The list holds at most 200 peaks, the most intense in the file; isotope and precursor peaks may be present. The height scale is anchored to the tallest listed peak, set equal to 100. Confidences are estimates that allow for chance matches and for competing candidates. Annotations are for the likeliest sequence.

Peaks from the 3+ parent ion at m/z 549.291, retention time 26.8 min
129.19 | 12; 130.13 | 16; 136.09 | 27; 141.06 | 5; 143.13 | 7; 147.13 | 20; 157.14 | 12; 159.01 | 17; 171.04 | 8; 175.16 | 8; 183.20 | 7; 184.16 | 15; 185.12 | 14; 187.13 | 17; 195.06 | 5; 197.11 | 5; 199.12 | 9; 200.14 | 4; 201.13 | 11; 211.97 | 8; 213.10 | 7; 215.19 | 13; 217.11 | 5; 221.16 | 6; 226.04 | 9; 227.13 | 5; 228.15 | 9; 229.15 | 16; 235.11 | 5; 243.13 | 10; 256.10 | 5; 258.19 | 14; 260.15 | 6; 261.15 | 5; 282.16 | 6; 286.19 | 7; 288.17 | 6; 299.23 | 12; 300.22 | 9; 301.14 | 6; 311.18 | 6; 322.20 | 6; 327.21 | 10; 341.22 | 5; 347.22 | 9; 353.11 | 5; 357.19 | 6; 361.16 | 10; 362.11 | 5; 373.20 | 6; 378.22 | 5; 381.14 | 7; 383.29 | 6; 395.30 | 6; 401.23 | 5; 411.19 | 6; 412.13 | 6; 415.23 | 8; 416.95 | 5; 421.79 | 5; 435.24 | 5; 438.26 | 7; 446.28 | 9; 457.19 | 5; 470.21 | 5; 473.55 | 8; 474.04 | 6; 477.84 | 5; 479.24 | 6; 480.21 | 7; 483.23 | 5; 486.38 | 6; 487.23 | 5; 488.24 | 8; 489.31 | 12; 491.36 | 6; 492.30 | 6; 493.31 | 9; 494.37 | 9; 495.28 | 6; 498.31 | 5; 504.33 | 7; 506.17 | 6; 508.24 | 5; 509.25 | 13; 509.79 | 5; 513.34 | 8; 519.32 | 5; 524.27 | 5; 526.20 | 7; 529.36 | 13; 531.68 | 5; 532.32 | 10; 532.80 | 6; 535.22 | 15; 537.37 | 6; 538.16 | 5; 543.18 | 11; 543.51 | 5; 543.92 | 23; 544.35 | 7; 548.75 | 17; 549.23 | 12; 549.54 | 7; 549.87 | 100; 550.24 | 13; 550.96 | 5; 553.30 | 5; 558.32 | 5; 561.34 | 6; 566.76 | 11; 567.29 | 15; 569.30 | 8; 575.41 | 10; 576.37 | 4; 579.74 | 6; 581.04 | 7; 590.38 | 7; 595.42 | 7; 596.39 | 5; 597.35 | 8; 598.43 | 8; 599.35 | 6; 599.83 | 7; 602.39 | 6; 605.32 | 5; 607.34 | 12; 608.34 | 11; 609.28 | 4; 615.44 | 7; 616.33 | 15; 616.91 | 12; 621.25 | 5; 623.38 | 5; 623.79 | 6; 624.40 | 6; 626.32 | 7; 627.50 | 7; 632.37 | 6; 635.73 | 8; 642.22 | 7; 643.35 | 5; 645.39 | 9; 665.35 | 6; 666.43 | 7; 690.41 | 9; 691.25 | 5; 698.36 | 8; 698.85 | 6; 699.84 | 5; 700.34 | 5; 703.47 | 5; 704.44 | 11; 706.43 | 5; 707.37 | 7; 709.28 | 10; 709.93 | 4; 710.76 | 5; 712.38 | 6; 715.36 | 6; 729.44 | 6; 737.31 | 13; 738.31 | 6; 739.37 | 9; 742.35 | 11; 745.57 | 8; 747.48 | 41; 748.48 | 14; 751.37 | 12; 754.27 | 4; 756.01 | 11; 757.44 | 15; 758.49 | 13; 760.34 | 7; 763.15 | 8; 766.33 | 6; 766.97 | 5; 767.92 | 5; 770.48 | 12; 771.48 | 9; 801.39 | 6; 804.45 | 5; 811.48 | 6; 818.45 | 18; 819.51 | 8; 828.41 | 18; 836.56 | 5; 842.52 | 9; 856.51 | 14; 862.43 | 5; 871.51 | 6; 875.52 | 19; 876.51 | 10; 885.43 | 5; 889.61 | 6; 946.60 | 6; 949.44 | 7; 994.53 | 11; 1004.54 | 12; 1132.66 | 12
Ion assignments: 147.13 -> y1, 159.01 -> W immonium, 215.19 -> a2, 243.13 -> b2, 260.15 -> y2, 357.19 -> b3, 361.16 -> y3, 575.41 -> y5, 576.37 -> y5 iso1, 645.39 -> y12^2, 690.41 -> y6, 691.25 -> y6 iso1, 739.37 -> b6-H2O, 747.48 -> y7, 748.48 -> y7 iso1, 757.44 -> b6, 818.45 -> y8, 819.51 -> y8 iso1, 828.41 -> b7, 889.61 -> y9, 1004.54 -> y10
Hits:
1. KNNWVDAAGDTITLK: firm, 99%
Mods: none
Elemental formula: C72H116N20O24
Share of listed intensity explained: 15%
Backbone bonds with an ion: 11 of 14
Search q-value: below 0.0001
Protein: phenylalanine--tRNA ligase (Nmar_1489, A9A4T1)
Protein's organism: Nitrosopumilus maritimus

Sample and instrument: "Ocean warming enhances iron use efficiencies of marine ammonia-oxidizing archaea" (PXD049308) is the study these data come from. Biological source: Nitrosopumilus maritimus SCM1. Sample conditions: strain: SCM1; material: whole cells; medium: trace metal clean medium with 1 mM ammonia. Cleaved with trypsin. Data were collected on Orbitrap Fusion. Fragments were measured at unit resolution, so match them within 0.5 m/z.